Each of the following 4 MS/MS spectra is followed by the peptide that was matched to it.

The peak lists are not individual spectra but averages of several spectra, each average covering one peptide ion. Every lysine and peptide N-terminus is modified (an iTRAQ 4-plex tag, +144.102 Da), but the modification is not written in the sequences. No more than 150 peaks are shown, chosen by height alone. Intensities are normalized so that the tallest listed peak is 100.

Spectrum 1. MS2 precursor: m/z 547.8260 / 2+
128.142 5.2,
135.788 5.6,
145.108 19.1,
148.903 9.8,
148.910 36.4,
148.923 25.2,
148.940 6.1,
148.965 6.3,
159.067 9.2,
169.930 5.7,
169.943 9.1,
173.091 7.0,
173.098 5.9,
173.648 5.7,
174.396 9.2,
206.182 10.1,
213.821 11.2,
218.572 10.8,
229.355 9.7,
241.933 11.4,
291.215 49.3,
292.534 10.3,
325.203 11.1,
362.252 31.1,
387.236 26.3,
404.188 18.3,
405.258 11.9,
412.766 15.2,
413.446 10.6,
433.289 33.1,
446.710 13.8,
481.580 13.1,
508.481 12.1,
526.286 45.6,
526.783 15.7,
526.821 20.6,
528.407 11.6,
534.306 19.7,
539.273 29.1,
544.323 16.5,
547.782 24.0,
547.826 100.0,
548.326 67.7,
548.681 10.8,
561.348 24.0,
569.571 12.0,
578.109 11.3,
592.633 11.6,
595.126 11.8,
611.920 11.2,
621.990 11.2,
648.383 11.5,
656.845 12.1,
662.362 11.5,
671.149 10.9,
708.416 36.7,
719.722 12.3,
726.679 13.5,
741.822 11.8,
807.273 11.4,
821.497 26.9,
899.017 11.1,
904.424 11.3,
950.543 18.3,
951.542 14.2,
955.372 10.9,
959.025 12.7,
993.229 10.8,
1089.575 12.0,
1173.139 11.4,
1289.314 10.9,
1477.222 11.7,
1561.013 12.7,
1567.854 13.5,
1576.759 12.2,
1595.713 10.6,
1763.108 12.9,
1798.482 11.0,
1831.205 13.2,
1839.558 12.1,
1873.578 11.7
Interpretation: ELFQAAK, probability 0.99
Matched intensity: 35%; Cleavages seen: 6 of 6; Residues whose order the peaks leave open: none
Assignments:
cleaved tag	145.108
y1	291.215
y2	362.252
b2	387.236
y3	433.289
b3	534.306
y4-NH3	544.323
p++	547.826
p++ M+1	548.326
y4	561.348
b4	662.362
y5	708.416
y6	821.497

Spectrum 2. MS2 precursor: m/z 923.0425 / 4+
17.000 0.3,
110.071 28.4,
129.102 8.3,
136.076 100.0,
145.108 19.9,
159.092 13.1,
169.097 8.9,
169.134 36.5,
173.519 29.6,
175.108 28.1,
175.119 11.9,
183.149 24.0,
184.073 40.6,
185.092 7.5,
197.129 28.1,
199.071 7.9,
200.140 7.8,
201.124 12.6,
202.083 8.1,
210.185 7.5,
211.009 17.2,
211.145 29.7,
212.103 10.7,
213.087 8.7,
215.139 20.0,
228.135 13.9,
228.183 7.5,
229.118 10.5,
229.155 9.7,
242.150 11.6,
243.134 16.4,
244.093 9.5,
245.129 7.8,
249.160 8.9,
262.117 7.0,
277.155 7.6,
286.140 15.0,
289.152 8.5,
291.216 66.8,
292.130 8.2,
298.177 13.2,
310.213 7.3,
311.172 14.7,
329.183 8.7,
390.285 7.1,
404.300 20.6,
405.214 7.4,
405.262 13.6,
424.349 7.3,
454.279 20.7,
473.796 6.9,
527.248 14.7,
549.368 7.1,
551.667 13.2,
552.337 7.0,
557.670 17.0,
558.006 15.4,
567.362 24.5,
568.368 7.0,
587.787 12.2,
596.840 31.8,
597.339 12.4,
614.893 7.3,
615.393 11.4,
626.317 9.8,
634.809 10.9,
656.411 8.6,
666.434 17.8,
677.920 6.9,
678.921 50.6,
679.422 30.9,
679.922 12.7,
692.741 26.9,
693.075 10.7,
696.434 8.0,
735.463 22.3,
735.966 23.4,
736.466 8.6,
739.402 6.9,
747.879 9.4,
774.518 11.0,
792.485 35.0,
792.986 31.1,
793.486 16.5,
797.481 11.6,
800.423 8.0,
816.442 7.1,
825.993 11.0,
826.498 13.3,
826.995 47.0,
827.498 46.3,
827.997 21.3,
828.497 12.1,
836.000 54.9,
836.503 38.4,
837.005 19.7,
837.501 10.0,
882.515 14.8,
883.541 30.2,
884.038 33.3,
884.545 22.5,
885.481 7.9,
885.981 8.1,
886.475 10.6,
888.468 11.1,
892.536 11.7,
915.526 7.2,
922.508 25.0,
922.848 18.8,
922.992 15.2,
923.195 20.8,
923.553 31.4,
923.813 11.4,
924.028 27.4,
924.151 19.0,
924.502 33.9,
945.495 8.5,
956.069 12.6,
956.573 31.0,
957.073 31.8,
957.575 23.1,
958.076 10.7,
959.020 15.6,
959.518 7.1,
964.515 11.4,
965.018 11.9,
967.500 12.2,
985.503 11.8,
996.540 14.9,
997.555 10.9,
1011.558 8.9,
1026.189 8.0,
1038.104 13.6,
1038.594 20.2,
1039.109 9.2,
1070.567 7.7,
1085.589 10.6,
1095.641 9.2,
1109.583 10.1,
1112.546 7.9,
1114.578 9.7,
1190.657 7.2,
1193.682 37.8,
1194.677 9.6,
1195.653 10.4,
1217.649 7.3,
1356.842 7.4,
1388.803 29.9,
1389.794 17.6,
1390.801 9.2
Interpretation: FLPKPILMQINSIQYILPVPVNSEVLYK, probability 0.99
Matched intensity: 49%; Cleavages seen: 19 of 27; Residues whose order the peaks leave open: F1-L2, P3-K4, P5-L7, P18-V19, P20-V21, S23-E24
Assignments:
imm Y	136.076
cleaved tag	145.108
y1	291.216
internal LPV	310.213
internal PVN	311.172
internal SIQ	329.183
internal IQY	405.214
b2	405.262
y2	454.279
internal PVNSE	527.248
b7++	549.368
y3	567.362
y3 M+1	568.368
y9++	596.840
y9++ M+1	597.339
b8++	614.893
internal PVNSEV	626.317
y4	666.434
b9++	678.921
b9++ M+1	679.422
b9++ M+2	679.922
b10++	735.463
b10++ M+1	735.966
b10++ M+2	736.466
b4	774.518
b11++	792.485
b11++ M+1	792.986
b11++ M+2	793.486
b12-H2O++	826.995
b12-H2O++ M+1	827.498
b12-H2O++ M+2	827.997
b12-H2O++ M+3	828.497
b12++	836.000
b12++ M+1	836.503
b12++ M+2	837.005
b12++ M+3	837.501
y6	882.515
b13-H2O++	883.541
b13-H2O++ M+1	884.038
b13-H2O++ M+2	884.545
b13++	892.536
b14++	956.573
b14++ M+1	957.073
b14++ M+2	957.575
b14++ M+3	958.076
y7	996.540
y7 M+1	997.555
b15++	1038.104
b15++ M+1	1038.594
b15++ M+2	1039.109
b9	1356.842
y11	1388.803
y11 M+1	1389.794
y11 M+2	1390.801

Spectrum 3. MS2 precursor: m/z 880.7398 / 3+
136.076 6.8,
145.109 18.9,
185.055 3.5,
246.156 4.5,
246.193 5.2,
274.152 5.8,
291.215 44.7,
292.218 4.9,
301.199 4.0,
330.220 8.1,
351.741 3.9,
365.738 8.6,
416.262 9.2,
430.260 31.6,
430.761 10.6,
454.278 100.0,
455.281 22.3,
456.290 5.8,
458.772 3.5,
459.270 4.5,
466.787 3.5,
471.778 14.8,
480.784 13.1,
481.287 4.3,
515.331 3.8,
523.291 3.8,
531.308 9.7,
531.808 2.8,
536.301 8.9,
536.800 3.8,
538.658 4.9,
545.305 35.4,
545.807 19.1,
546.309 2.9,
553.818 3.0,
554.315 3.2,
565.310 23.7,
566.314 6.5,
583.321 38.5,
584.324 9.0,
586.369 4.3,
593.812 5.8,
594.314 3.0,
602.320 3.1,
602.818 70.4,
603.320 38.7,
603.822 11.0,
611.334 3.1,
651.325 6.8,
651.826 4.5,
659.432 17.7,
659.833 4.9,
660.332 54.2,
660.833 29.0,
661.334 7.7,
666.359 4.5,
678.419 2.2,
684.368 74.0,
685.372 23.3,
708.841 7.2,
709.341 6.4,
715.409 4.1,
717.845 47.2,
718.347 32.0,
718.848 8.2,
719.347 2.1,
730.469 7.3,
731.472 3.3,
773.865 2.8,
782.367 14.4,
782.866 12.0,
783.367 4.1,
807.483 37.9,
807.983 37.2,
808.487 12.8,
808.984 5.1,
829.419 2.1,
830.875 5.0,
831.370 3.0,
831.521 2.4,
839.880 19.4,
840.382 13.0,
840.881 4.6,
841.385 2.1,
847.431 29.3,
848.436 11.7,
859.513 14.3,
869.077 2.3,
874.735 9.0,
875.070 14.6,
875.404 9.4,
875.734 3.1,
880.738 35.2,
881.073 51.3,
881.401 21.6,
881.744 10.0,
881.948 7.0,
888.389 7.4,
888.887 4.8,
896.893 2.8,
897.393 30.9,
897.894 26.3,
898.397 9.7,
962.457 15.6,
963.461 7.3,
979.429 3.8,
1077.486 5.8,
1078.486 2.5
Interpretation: EIKAETEDDDEDDYTEYK, probability 0.99
Matched intensity: 87%; Cleavages seen: 16 of 17; Residues whose order the peaks leave open: I2-K3
Assignments:
imm Y	136.076
cleaved tag	145.109
a1	246.156
b1	274.152
y1	291.215
y1 M+1	292.218
b3++	330.220
b4++	365.738
b5++	430.260
b5++ M+1	430.761
y2	454.278
y2 M+1	455.281
y2 M+2	456.290
b6-H2O++	471.778
b6++	480.784
b6++ M+1	481.287
b7-H2O++	536.301
b7-H2O++ M+1	536.800
b7++	545.305
b7++ M+1	545.807
b7++ M+2	546.309
y3-H2O	565.310
y3-H2O M+1	566.314
y3	583.321
y3 M+1	584.324
internal IKAE	586.369
b8-H2O++	593.812
b8-H2O++ M+1	594.314
b8++	602.818
b8++ M+1	603.320
b8++ M+2	603.822
b9-H2O++	651.325
b9-H2O++ M+1	651.826
b3	659.432
b9++	660.332
b9++ M+1	660.833
b9++ M+2	661.334
y4-H2O	666.359
y4	684.368
y4 M+1	685.372
b10-H2O++	708.841
b10-H2O++ M+1	709.341
b10++	717.845
b10++ M+1	718.347
b10++ M+2	718.848
b10++ M+3	719.347
b4	730.469
b4 M+1	731.472
b11++	782.367
b11++ M+1	782.866
b11++ M+2	783.367
y5-H2O	829.419
b12-H2O++	830.875
b12-H2O++ M+1	831.370
a5	831.521
b12++	839.880
b12++ M+1	840.382
b12++ M+2	840.881
b12++ M+3	841.385
y5	847.431
y5 M+1	848.436
b5	859.513
p-H2O+++	874.735
p-H2O+++ M+1	875.070
p-H2O+++ M+2	875.404
p-H2O+++ M+3	875.734
p+++	880.738
p+++ M+1	881.073
p+++ M+2	881.401
p+++ M+3	881.744
b13-H2O++	888.389
b13-H2O++ M+1	888.887
b13++	897.393
b13++ M+1	897.894
b13++ M+2	898.397
y6	962.457
y6 M+1	963.461
y7	1077.486
y7 M+1	1078.486

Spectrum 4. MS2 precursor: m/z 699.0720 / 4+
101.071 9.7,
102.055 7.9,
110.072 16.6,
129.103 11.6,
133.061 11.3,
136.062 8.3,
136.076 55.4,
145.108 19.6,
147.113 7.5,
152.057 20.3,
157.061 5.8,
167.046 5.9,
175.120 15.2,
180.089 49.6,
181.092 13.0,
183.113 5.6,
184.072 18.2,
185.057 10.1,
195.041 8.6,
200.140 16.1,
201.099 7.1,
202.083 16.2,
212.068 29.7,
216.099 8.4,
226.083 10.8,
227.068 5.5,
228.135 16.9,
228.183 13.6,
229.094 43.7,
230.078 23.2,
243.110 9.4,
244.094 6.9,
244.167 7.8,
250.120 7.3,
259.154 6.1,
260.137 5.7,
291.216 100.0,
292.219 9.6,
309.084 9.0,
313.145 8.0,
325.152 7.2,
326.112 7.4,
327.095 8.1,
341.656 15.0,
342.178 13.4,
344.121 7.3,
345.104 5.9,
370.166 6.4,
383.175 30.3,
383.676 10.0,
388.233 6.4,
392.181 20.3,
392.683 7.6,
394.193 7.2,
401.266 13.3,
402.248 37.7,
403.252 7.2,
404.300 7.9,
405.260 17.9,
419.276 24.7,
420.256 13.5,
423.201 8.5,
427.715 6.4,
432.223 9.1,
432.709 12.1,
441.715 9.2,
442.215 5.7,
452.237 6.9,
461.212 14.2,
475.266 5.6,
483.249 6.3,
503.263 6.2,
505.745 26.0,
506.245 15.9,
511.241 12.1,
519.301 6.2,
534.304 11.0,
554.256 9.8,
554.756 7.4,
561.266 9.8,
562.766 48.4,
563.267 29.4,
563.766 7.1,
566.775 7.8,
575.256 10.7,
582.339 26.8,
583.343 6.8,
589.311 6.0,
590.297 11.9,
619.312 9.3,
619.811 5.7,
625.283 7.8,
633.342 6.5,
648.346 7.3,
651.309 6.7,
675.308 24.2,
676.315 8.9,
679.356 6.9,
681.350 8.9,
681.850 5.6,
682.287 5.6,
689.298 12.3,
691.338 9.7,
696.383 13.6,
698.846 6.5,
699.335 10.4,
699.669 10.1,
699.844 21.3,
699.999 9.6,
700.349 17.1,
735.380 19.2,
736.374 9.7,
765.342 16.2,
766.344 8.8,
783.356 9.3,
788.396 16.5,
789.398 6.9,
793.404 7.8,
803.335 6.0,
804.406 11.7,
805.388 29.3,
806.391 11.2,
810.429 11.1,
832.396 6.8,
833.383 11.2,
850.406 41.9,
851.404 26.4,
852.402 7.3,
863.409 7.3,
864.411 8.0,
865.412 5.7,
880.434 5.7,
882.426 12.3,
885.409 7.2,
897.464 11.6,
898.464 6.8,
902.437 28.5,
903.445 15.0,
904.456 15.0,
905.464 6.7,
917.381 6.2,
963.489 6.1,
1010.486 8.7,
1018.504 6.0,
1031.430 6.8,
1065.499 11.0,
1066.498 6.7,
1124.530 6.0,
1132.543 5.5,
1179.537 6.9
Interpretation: DNHNGTVQNINDDNNSSNNYQK, probability 0.99
Matched intensity: 41%; Cleavages seen: 15 of 21; Residues whose order the peaks leave open: N2-H3, N11-S16
Assignments:
imm Q	101.071
imm H	110.072
imm Y	136.076
cleaved tag	145.108
b1	260.137
y1	291.216
y1 M+1	292.219
b4++	313.145
b5++	341.656
internal VQN	342.178
internal DNN	344.121
internal NDD	345.104
b6-H2O++	383.175
b6-H2O++ M+1	383.676
b6++	392.181
b6++ M+1	392.683
y2-H2O	401.266
y2-NH3	402.248
y2-NH3 M+1	403.252
y2	419.276
b7-H2O++	432.709
b7++	441.715
b7++ M+1	442.215
a3	483.249
b8++	505.745
b8++ M+1	506.245
b3	511.241
b9-NH3++	554.256
b9-NH3++ M+1	554.756
b9++	562.766
b9++ M+1	563.267
b9++ M+2	563.766
y3	582.339
y3 M+1	583.343
b10++	619.312
b10++ M+1	619.811
b4	625.283
y4-NH3	679.356
y4	696.383
b6-H2O	765.342
b6-H2O M+1	766.344
b6	783.356
y5-NH3	793.404
y5	810.429
b7-H2O	864.411
b7-H2O M+1	865.412
y6-NH3	880.434
b7	882.426
y6	897.464
y6 M+1	898.464
b8	1010.486
b9	1124.530

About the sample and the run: The sample under study is from Plasmodium falciparum. MS/MS fragmentation: HCD.